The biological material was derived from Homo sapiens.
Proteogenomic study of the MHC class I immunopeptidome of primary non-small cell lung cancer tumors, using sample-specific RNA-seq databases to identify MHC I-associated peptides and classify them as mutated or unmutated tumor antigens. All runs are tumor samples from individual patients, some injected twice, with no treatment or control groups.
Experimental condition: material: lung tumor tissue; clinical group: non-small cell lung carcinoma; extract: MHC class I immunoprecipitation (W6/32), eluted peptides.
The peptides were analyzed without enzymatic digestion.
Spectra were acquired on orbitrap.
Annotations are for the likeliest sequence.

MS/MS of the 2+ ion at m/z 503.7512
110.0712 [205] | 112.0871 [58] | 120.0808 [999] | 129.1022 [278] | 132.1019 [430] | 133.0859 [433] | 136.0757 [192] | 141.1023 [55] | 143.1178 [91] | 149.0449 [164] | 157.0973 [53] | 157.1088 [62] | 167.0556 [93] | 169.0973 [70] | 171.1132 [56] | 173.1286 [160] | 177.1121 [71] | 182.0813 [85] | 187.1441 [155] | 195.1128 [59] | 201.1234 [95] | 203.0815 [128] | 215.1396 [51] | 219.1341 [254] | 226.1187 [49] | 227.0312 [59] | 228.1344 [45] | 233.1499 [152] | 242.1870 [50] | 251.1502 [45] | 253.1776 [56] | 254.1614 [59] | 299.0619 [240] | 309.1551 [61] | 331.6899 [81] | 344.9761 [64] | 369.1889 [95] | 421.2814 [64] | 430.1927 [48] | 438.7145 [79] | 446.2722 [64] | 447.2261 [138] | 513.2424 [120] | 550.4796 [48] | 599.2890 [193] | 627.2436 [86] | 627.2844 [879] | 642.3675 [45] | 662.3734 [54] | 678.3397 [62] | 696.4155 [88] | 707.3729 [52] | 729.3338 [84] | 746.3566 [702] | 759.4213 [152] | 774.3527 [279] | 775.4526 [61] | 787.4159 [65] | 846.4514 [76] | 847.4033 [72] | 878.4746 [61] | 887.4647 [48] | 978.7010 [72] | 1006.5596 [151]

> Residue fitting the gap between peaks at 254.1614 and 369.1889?
A difference of 115.0275 is observed; it matches aspartate (D), residue mass 115.0269.

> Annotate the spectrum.
y1 +L	132.1019
y2 +T	233.1499
b2 +RP	254.1614
b3 +D	369.1889
b5 +GS	513.2424
b6 +N	627.2844
b7 +F	774.3527
y2-H2O	215.1396
a6	599.2890
a7	746.3566
imm. R-NH3	112.0871
imm. F	120.0808

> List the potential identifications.
RPDGSNFTL - 99%

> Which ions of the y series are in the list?
y1 and y2.

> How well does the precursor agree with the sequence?
The calculated value is m/z 503.7513, and the resulting error is -0.1 ppm.

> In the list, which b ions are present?
b2, b3, b5, b6 and b7.